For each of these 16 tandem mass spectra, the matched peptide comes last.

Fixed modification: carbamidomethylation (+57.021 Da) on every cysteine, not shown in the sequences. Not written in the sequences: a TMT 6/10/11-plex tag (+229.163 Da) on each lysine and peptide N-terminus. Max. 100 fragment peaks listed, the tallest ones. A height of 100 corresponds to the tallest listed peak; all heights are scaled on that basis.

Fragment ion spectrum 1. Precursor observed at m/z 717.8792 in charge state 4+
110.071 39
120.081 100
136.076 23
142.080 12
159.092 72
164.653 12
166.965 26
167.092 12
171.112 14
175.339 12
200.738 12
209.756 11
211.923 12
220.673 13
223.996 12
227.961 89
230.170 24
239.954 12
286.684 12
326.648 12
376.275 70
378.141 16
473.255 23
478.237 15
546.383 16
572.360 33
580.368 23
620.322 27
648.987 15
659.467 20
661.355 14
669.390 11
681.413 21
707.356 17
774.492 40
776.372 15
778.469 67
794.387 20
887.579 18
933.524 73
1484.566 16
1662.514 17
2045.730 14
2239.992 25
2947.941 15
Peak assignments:
  120.08 imm. F
  376.28 y1
  774.49 y5
  110.07 imm. H
  620.32 b3
  230.17 whole tag
  473.26 b2
  659.47 y4
  794.39 b5
  887.58 y6
  707.36 b4
  546.38 y3
  776.37 b5-H2O
Rank 1: ENFSSTGNFGFGIQEHIDLGIK - good

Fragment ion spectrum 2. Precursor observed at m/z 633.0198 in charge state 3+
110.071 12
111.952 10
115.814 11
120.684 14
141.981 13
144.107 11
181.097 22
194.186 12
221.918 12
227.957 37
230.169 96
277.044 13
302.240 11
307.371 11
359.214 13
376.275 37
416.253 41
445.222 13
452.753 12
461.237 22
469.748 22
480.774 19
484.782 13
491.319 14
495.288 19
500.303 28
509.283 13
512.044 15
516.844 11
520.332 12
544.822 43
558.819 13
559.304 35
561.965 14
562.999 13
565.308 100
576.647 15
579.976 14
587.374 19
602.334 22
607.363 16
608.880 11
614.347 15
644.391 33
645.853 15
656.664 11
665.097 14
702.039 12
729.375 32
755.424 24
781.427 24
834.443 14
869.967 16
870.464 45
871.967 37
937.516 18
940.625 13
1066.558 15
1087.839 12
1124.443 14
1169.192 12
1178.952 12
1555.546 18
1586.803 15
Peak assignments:
  230.17 whole tag
  416.25 b3++
  376.28 y1
  781.43 y6
  602.33 b7++
  480.77 b4++
  937.52 y8
  607.36 y4
  645.85 b8++
  1066.56 y9
  509.28 b5++
  359.21 b1
  558.82 b6++
  520.33 y3
Rank 1: EKDEGVSSSGSK - firm

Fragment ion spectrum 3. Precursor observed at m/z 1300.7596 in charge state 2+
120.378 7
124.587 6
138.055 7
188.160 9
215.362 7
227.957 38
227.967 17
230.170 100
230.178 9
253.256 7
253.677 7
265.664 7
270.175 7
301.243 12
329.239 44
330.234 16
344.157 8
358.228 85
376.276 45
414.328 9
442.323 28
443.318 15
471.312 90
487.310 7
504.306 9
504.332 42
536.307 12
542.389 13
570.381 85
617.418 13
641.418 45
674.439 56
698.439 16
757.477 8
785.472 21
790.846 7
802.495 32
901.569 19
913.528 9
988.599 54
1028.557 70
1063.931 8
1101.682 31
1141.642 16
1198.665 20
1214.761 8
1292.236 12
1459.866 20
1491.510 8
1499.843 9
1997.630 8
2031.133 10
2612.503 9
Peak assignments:
  230.17 whole tag
  471.31 b2
  570.38 b3
  358.23 b1
  1028.56 b8
  674.44 y4
  988.60 y7
  641.42 b4
  376.28 y1
  504.33 y2
  802.50 y5
  1101.68 y8
  785.47 b6
  1459.87 y12
  1198.67 b10
  901.57 y6
  1141.64 b9
  698.44 b5
  330.23 a1
  443.32 a2
  542.39 a3
  617.42 y3
  1292.24 prec-NH3++
  2031.13 y18
  913.53 b7
  757.48 a6
  1214.76 y9
  344.16 AGSQ internal
  487.31 y2-NH3
Rank 1: QLVAGSQDLGTSLLSVQGLQK - firm

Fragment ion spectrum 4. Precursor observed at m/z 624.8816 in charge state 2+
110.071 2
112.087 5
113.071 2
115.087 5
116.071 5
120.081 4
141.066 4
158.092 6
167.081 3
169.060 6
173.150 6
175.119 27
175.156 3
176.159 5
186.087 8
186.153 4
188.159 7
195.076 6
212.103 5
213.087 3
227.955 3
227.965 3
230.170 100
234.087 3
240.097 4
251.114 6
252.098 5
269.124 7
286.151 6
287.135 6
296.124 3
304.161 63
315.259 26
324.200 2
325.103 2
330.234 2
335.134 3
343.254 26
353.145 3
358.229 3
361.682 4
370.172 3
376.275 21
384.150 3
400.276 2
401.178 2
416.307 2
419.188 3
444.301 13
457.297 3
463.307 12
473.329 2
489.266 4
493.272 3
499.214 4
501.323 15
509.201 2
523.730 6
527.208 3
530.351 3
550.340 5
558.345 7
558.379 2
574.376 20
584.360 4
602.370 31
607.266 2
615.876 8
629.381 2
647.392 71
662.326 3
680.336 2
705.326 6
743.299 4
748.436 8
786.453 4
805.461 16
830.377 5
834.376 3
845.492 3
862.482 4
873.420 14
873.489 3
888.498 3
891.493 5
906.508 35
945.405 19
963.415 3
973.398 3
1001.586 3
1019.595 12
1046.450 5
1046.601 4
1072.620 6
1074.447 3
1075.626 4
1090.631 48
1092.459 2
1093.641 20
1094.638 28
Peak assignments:
  230.17 whole tag
  647.39 y4
  906.51 y7
  602.37 b4
  315.26 a1
  343.25 b1
  376.28 y1
  574.38 a4
  805.46 y6
  501.32 b3
  444.30 b2
  463.31 y2
  748.44 y5
  615.88 prec-H2O++
  550.34 y3
  584.36 b4-H2O
  786.45 b6
  888.50 y7-H2O
  873.49 b7
  845.49 a7
  473.33 a3
  416.31 a2
  629.38 y4-H2O
  324.20 y4++
Rank 1: LTGTPSSK - firm

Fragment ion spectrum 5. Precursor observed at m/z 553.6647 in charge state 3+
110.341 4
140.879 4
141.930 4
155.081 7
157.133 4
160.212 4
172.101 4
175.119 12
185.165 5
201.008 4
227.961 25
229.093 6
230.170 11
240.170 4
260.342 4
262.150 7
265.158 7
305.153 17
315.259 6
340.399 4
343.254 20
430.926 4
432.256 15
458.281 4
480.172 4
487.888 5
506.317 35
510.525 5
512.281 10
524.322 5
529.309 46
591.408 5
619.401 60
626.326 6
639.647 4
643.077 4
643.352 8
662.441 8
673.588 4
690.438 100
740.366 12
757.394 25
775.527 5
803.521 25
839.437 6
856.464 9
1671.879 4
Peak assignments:
  690.44 b4
  619.40 b3
  529.31 y5
  506.32 b2
  757.39 y7
  803.52 b5
  343.25 b1
  432.26 y4
  175.12 y1
  740.37 y7-NH3
  230.17 whole tag
  512.28 y5-NH3
  856.46 y8
  643.35 y6
  662.44 a4
  262.15 y2
  155.08 PG internal
  265.16 y5++
  839.44 y8-NH3
  315.26 a1
  626.33 y6-NH3
  229.09 NN internal
  591.41 a3
  775.53 a5
Rank 1: IYLAIVNNPGISR - firm

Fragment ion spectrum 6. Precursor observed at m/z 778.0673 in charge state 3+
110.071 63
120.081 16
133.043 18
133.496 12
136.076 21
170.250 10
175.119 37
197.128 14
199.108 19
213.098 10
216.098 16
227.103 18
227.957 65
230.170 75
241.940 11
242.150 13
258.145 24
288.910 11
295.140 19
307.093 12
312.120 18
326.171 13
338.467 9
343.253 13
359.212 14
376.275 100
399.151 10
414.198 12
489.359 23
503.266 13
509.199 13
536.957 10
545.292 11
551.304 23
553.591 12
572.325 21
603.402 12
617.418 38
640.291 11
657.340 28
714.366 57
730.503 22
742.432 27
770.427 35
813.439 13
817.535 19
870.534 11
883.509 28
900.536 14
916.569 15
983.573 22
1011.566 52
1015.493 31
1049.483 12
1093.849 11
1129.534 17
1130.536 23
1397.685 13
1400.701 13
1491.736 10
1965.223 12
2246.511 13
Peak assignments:
  376.28 y1
  230.17 whole tag
  714.37 b4
  617.42 y3
  1015.49 b7
  489.36 y2
  1130.54 b8 iso1
  551.30 b3
  730.50 y4
  136.08 imm. Y
  817.54 y5
  133.04 imm. C(cam)
  1129.53 b8
  813.44 b5
  545.29 y7-NH3++
Rank 1: YSAYVSDNPECSIQLK - firm

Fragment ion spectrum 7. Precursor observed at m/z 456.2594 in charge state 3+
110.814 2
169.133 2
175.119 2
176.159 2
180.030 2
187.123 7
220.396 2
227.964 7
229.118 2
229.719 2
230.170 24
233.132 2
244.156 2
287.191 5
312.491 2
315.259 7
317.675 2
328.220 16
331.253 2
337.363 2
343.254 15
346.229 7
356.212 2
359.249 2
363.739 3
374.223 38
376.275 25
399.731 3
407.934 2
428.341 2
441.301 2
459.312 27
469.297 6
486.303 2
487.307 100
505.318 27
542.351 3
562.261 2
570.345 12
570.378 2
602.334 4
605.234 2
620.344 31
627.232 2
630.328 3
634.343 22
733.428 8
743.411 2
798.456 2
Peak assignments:
  487.31 b3
  374.22 b2
  620.34 y3
  505.32 y2
  459.31 a3
  376.28 y1
  230.17 whole tag
  634.34 b4
  570.35 b4-CH4SO
  733.43 y4
  346.23 a2
  469.30 b3-H2O
  287.19 b1
  602.33 y3-H2O
  798.46 b6-CH4SO
  356.21 b2-H2O
  229.12 ID internal
  359.25 y1-NH3
  244.16 y2-H2O++
Rank 1: GSLM[+15.9949]IDEK - firm

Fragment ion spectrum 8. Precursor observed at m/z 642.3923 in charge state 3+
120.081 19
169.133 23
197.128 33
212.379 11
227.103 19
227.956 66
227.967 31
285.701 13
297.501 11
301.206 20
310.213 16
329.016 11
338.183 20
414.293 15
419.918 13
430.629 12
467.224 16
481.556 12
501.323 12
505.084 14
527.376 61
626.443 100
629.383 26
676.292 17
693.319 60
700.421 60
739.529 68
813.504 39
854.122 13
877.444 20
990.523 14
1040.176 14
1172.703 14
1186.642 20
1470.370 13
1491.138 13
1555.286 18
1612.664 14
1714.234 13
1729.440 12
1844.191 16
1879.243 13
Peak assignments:
  626.44 b4
  739.53 b5
  527.38 b3
  693.32 y5
  197.13 PV internal
  169.13 PV-CO internal
  877.44 y7
  338.18 y2
  1186.64 y10
  301.21 b1
  227.10 PE internal
  676.29 y5-NH3
  310.21 VIP internal
  467.22 y3
  414.29 b2
  990.52 y8
Rank 1: ALIVIPVLAIPEEYR - firm

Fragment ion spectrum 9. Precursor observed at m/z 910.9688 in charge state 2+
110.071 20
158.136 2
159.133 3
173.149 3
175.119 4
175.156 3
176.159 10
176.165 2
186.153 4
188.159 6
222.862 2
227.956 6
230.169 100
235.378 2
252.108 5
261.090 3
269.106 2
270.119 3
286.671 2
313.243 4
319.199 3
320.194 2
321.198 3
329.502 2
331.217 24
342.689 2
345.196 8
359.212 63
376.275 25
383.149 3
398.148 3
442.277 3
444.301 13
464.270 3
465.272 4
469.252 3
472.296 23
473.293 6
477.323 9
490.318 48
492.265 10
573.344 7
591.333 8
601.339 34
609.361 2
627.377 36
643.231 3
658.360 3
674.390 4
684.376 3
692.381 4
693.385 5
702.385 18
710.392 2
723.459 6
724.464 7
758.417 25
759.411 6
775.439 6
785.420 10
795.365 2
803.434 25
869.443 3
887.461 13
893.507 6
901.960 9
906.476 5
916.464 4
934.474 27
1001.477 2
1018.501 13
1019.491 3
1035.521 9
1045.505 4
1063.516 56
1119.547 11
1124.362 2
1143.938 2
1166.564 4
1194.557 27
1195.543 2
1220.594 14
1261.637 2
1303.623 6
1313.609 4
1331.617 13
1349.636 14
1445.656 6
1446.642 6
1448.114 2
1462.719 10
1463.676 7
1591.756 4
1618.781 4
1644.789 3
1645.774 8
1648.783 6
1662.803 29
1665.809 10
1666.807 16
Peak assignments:
  230.17 whole tag
  359.21 b1
  1063.52 b7
  490.32 y2
  627.38 y3
  601.34 b3
  1194.56 b8
  934.47 b6
  376.28 y1
  803.43 b5
  758.42 y4
  331.22 a1
  472.30 b2
  110.07 imm. H
  702.39 b4
  1220.59 y8
  1349.64 y9
  887.46 y5
  1018.50 y6
  444.30 a2
  1331.62 b9
  1119.55 y7
  1462.72 y10
  785.42 b5-H2O
  1035.52 a7
  901.96 prec-H2O++
  573.34 a3
  1445.66 b10
  775.44 a5
  1303.62 a9
  473.29 y2-NH3
  252.11 HN internal
  906.48 a6
  1166.56 a8
  1045.51 b7-H2O
  674.39 a4
  916.46 b6-H2O
  1313.61 b9-H2O
  684.38 b4-H2O
  869.44 y5-H2O
  398.15 EMH internal
  261.09 ME internal
  383.15 MHN internal
  1001.48 y6-NH3
  269.11 MH internal
Rank 1: EIETTMEMHNK - firm

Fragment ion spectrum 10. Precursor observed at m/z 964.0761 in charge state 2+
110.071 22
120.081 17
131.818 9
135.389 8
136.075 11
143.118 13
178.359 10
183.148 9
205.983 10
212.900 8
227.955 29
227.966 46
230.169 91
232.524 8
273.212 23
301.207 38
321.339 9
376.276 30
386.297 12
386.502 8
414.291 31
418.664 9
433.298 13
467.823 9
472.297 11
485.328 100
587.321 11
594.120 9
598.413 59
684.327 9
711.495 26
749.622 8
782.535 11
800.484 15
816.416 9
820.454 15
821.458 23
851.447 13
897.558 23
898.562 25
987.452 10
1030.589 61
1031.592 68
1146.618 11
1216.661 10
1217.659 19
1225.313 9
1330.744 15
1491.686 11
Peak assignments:
  485.33 b3
  230.17 whole tag
  1031.59 y7 iso1
  1030.59 y7
  598.41 b4
  301.21 b1
  414.29 b2
  376.28 y1
  711.50 b5
  898.56 b7 iso1
  273.21 a1
  897.56 b7
  820.45 y5
  386.30 a2
  782.54 b6
  1216.66 y9
Rank 1: AIAIIADPIGCNLK - firm

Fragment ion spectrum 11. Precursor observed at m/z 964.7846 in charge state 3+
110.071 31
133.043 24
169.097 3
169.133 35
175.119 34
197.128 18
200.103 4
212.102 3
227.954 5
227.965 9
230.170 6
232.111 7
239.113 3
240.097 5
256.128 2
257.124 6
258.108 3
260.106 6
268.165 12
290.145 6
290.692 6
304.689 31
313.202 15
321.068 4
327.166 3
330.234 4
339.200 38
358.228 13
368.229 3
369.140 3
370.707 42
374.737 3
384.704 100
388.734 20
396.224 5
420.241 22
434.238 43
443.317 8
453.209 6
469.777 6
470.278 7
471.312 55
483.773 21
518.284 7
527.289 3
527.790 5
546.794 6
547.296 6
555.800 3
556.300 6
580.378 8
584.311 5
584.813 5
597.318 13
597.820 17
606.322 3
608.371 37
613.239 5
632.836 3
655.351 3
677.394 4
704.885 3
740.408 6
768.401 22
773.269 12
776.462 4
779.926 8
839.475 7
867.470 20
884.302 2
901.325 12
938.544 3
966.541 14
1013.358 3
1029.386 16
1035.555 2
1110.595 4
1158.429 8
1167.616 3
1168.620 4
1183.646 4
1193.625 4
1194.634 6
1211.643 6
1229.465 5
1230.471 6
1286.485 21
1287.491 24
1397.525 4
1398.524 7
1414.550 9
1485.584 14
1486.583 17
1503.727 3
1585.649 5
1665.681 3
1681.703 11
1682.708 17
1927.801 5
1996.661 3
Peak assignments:
  384.70 b5++
  471.31 b3
  434.24 b6++
  608.37 b4
  169.13 PV-CO internal
  175.12 y1
  110.07 imm. H
  304.69 b4++
  1287.49 y10 iso1
  133.04 imm. C(cam)
  768.40 b5
  483.77 b7++
  1286.49 y10
  867.47 b6
  197.13 PV internal
  1486.58 y12 iso1
  1682.71 y14 iso1
  597.82 b10-H2O++ iso1
  1029.39 y7
  966.54 b7
  1485.58 y12
  358.23 b2
  597.32 b10-H2O++
  773.27 y5
  268.17 PVA internal
  901.33 y6
  1681.70 y14
  1414.55 y11
  1158.43 y8
  580.38 a4
  443.32 a3
  518.28 b8-H2O++
  839.48 a6
  232.11 CV-CO internal
  1230.47 y9 iso1
  740.41 a5
  260.11 CV internal
  453.21 y3
  290.15 y2
  547.30 b9-H2O++ iso1
  546.79 b9-H2O++
  1194.63 b10-H2O iso1
  257.12 QQ internal
  230.17 whole tag
  1211.64 b10
  613.24 y4
  396.22 PVAQ internal
  1229.47 y9
  240.10 EQ-H2O internal
  1193.63 b10-H2O
  1397.53 y11-NH3
  321.07 CC internal
  1183.65 a10
  200.10 AQ internal
  1110.60 b9
  330.23 a2
  938.54 a7
  555.80 b9++
  606.32 b10++
  527.29 b8++
  258.11 EQ internal
  884.30 y6-NH3
  256.13 GTP internal
  1035.56 b8-H2O
Rank 1: GAIHCVVSGTPVAQGAEQQCCYDR - firm

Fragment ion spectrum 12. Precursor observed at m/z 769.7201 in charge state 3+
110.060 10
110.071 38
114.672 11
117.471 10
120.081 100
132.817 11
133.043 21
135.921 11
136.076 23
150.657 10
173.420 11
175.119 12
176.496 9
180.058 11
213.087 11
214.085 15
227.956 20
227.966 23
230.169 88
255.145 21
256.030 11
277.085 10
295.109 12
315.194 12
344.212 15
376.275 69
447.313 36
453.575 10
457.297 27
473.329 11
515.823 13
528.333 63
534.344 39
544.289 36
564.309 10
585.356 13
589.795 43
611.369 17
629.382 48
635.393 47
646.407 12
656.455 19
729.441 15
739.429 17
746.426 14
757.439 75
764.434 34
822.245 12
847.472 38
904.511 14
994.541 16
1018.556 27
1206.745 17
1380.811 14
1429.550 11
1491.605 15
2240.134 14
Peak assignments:
  120.08 imm. F
  230.17 whole tag
  757.44 b5
  376.28 y1
  528.33 b3
  629.38 b4
  635.39 y4
  534.34 y3
  847.47 y6-CH4SO
  447.31 y2
  764.43 y5
  457.30 b2
  1018.56 b7
  133.04 imm. C(cam)
  739.43 b5-H2O
  611.37 b4-H2O
  994.54 y7-CH4SO
  729.44 a5
  344.21 b1
  904.51 b6
  746.43 y5-H2O
  295.11 FM[+15.9949] internal
  277.09 M[+15.9949]E internal
Rank 1: NLATQFNCAFM[+15.9949]ETSAK - firm

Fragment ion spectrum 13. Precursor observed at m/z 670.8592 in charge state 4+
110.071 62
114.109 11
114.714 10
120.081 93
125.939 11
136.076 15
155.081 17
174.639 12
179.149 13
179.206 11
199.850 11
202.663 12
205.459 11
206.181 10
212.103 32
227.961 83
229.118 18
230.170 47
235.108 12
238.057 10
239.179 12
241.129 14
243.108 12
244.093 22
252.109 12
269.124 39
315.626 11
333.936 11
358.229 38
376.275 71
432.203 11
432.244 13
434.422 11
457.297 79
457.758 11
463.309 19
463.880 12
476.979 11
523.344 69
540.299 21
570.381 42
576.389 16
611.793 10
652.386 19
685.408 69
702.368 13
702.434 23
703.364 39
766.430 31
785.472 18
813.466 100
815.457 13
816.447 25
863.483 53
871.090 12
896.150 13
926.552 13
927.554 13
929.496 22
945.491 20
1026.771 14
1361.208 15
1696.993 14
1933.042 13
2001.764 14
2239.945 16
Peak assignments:
  813.47 b5
  120.08 imm. F
  457.30 b2
  376.28 y1
  685.41 b4
  523.34 y2
  863.48 y5
  230.17 whole tag
  570.38 b3
  269.12 PGN internal
  358.23 b1
  212.10 NP internal
  766.43 y4
  244.09 DQ internal
  652.39 y3
  229.12 ID internal
  785.47 a5
  155.08 PG internal
  927.55 b6 iso1
  926.55 b6
  432.24 y5++
  243.11 QGG internal
  235.11 FS internal
Rank 1: QVIDQIQGGFFSPGNPNEFK - firm

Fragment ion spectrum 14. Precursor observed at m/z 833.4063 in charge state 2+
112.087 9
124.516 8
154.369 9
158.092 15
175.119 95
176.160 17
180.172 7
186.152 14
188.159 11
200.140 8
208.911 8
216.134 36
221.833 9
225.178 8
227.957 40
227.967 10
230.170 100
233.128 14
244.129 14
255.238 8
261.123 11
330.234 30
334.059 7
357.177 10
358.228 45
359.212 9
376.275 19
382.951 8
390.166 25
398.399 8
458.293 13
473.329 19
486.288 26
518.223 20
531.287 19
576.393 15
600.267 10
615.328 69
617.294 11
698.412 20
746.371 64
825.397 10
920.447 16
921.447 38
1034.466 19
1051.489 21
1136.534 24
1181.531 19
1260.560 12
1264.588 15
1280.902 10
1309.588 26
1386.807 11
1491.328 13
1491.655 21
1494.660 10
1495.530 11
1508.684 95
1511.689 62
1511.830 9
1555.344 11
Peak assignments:
  230.17 whole tag
  175.12 y1
  615.33 b3
  746.37 b4
  358.23 b1
  330.23 a1
  486.29 b2
  390.17 PYE internal
  1051.49 y8
  518.22 PYEQ internal
  531.29 y4
  1034.47 y8-NH3
  920.45 y7
  158.09 y1-NH3
  458.29 a2
  617.29 PYEQV internal
  357.18 EQV internal
  112.09 imm. R-NH3
Rank 1: QQEMPYEQVER - firm

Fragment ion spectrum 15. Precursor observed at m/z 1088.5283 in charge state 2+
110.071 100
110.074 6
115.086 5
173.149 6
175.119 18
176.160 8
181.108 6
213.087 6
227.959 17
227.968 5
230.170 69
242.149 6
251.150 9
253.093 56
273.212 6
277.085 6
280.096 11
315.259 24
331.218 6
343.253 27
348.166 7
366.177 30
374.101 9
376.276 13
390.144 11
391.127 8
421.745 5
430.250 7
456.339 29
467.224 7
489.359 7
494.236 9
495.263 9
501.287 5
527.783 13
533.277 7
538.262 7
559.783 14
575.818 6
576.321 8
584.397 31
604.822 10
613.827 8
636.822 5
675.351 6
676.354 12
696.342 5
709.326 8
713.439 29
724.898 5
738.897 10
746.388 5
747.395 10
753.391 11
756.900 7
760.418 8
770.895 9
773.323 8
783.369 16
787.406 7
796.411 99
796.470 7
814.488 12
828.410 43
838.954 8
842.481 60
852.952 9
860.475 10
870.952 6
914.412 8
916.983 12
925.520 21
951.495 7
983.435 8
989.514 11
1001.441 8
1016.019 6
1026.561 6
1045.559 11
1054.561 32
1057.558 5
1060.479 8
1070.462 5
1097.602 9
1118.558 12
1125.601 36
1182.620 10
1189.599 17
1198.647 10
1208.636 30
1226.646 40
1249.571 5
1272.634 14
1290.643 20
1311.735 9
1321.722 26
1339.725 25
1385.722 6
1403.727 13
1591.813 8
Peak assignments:
  110.07 imm. H
  230.17 whole tag
  842.48 b5
  828.41 b12++
  1226.65 b9-CH4SO
  1125.60 b8-CH4SO
  1054.56 b7-CH4SO
  584.40 b3
  366.18 LHD internal
  456.34 b2
  713.44 b4
  343.25 b1
  1339.73 b10-CH4SO
  315.26 a1
  925.52 b6-CH4SO
  1290.64 b9
  1189.60 b8
  1272.63 b9-H2O
  1403.73 b10
  814.49 a5
  1118.56 b7
  280.10 y2
  390.14 y3-H2O
  989.51 b6
  494.24 y8++
  770.90 b11++
  773.32 y6
  709.33 y6-CH4SO
  1591.81 b12-CH4SO
  391.13 y3-NH3
  467.22 TLHD internal
  1385.72 b10-H2O
Rank 1: LLQEEM[+15.9949]EATLHDIQNM[+15.9949] - firm

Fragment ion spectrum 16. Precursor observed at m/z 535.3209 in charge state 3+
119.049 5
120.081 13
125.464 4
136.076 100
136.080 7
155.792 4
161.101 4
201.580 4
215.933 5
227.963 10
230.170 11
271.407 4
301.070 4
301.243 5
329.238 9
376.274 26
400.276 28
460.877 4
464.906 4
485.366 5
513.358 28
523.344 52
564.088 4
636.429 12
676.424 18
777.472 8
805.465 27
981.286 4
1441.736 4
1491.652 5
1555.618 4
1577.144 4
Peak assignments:
  136.08 imm. Y
  523.34 y2
  400.28 b2
  513.36 b3
  805.47 b5
  376.27 y1
  676.42 b4
  120.08 imm. F
  636.43 y3
  230.17 whole tag
  329.24 b1
  777.47 a5
  485.37 a3
  301.24 a1
Rank 1: VAIYEYLFK - firm

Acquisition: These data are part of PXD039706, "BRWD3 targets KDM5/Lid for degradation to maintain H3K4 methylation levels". Taxon: Drosophila melanogaster. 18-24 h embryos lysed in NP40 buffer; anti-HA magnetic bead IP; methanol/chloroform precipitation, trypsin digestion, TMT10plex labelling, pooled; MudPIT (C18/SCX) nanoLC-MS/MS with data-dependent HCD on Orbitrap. Recorded for this sample: material: embryos; time: 18-24 h after egg laying; extract: anti-HA immunoprecipitation; mixed conditions: BRWD3-HA IP and Oregon-R control IP, 3 replicates each. Digested with trypsin. Fragmentation: HCD; instrument: Orbitrap Fusion.